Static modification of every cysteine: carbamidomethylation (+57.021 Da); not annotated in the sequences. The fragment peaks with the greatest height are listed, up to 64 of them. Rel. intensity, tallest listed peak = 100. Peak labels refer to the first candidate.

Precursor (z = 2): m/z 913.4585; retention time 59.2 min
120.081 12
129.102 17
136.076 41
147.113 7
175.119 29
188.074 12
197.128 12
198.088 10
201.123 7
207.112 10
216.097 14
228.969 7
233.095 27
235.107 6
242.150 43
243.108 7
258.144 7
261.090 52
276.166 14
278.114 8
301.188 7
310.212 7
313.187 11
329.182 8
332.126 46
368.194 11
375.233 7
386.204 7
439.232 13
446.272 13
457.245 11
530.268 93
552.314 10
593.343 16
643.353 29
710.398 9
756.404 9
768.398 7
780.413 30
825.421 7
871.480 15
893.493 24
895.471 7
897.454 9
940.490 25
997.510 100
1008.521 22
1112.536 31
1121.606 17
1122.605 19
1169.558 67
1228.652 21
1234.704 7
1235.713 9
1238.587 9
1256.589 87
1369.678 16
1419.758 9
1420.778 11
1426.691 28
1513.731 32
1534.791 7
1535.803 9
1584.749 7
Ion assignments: y1+ +R at 175.119, y2+ +T at 276.166, y3+ +V at 375.233, y4+ +A at 446.272, y5+ +F at 593.343, y6+ +Y at 756.404, y8+ +PS at 940.490, y9+ +G at 997.510, y10+ +N(+0.98) at 1112.536, y11+ +G at 1169.558, y12+ +S at 1256.589, y13+ +L at 1369.678, y14+ +G at 1426.691, y15+ +S at 1513.731, y16+ +A at 1584.749, b3+ +GAL at 242.150, b4+ +A at 313.187, b6+ +SG at 457.245, y7-H2O+ at 825.421, y12-H2O+ at 1238.587, b6-H2O+ at 439.232, b7-H2O+ at 552.314, ASG-H2O internal at 198.088, LS internal at 201.123, ASG internal at 216.097, SGL internal at 258.144, LASG internal at 329.182, Imm-F at 120.081, Imm-Y at 136.076
Likeliest peptide: GALASGLSGN(+0.98)GPSYFAVTR, probability 99%
Formula: C80H124N22O27
Monoisotopic mass: 1824.9006 Da
Intensity explained: 53%
Backbone bonds with an ion: 15 of 18
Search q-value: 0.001
Residues the ladder does not order: G1-L3, P12-S13

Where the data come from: Experimental condition: organism: Metallosphaera javensis and Candidatus Micrarchaeota ARM-1; material: whole cells; treatment: co-culture with symbiont ARM-1. Digestion enzyme: trypsin. MS instrument: Orbitrap Exploris 480 | fragmentation: HCD.